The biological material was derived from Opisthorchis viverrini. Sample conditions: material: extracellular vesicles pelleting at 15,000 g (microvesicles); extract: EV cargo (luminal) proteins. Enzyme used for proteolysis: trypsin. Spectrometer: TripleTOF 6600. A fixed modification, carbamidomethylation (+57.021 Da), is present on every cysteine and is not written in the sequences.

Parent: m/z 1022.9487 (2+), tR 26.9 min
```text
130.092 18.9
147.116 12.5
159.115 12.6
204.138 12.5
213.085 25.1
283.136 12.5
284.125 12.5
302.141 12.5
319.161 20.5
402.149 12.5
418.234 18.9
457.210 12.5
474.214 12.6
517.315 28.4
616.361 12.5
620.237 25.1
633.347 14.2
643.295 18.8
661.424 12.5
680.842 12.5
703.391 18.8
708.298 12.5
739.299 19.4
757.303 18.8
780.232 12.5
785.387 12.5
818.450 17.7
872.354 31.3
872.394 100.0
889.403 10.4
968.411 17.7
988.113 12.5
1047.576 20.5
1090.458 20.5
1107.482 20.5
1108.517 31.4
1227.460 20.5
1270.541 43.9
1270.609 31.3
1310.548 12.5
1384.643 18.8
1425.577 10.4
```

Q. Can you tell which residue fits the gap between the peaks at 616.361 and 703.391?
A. The distance between the peaks is 87.030, which fits the residue mass of serine (S), 87.032.

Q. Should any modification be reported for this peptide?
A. None.

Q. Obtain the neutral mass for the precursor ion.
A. Computed: 2043.883 Da. Method: (m/z − 1.00728) × 2.

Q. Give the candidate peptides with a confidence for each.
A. {"DSVPDFNYCEDSVVVDGK": "99%"}

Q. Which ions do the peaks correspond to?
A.
* 204.138 = y2
* 319.161 = y3
* 418.234 = y4
* 616.361 = y6
* 703.391 = y7
* 1107.482 = y10
* 1270.541 = y11
* 872.394 = y15^2
* 302.141 = b3
* 1227.460 = b10
* 1090.458 = y10-17
* 284.125 = b3-18
* 757.303 = b7-18

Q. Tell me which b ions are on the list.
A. b3 and b10.

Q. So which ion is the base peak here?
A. For m/z 872.394, the assignment is y15^2: the last 15 residues (PDFNYCEDSVVVDGK), charge 2+.

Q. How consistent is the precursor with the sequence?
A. Calculated m/z 1022.9439 implies an error of +4.7 ppm.